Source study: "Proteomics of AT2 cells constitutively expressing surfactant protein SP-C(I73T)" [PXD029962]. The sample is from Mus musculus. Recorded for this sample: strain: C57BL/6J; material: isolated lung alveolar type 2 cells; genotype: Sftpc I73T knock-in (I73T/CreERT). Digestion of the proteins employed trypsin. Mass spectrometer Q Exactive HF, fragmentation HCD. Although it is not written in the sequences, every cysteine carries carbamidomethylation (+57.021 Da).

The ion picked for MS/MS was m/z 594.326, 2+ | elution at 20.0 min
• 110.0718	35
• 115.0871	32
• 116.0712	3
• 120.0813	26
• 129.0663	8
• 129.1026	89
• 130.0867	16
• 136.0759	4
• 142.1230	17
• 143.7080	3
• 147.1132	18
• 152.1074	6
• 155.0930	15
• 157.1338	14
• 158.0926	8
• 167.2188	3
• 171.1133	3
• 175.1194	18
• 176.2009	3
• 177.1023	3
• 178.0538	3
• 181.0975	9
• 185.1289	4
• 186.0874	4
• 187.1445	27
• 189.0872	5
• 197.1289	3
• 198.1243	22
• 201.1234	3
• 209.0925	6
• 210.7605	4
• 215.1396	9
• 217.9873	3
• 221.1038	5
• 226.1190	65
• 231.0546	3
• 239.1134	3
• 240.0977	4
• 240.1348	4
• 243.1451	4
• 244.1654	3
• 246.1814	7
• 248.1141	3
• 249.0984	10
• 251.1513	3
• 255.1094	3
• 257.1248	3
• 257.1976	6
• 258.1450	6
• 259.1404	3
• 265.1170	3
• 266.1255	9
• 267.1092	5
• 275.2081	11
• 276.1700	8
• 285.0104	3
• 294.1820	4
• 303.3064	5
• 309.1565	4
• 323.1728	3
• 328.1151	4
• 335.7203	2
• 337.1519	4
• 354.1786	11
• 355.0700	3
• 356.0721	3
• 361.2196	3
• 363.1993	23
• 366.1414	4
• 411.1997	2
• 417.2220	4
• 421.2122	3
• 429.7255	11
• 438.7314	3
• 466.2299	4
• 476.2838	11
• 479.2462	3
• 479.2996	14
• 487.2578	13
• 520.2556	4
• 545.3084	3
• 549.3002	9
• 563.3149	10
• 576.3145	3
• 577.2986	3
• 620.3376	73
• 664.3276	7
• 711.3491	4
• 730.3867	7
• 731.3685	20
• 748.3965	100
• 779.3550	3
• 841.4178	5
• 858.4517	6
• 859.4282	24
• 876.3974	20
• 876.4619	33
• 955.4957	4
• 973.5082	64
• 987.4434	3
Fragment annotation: 158.09 = y1-NH3, 175.12 = y1, 186.09 = internal QG, 187.14 = a2, 189.09 = internal ST, 197.13 = b2-H2O, 198.12 = internal PQ-CO, 201.12 = internal SI, 215.14 = b2, 226.12 = internal PQ, 240.13 = internal GSI-H2O, 257.12 = internal QQ, 258.15 = internal GSI, 259.14 = y2-NH3, 276.17 = y2, 294.18 = b3-H2O, 354.18 = internal PQQ, 363.20 = y3, 411.20 = internal PQQG, 429.73 = y8-H2O^2, 438.73 = y8^2, 476.28 = y4, 487.26 = y9^2, 545.31 = y5-H2O, 563.31 = y5, 620.34 = y6, 730.39 = y7-H2O, 731.37 = y7-NH3, 748.40 = y7, 858.45 = y8-H2O, 859.43 = y8-NH3, 876.46 = y8, 955.50 = y9-H2O, 973.51 = y9
Top hit: ITPQQGSISTR (very high)
Modified residues: none
Elemental formula: C49H86N16O18
Monoisotopic mass: 1186.6306 Da
Cleavages seen: 9 of 10
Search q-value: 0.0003
Source protein: Isoform 3 of Sperm-associated antigen 16 protein (Spag16, Q8K450-3)
Residues: 369-379
Organism: Mus musculus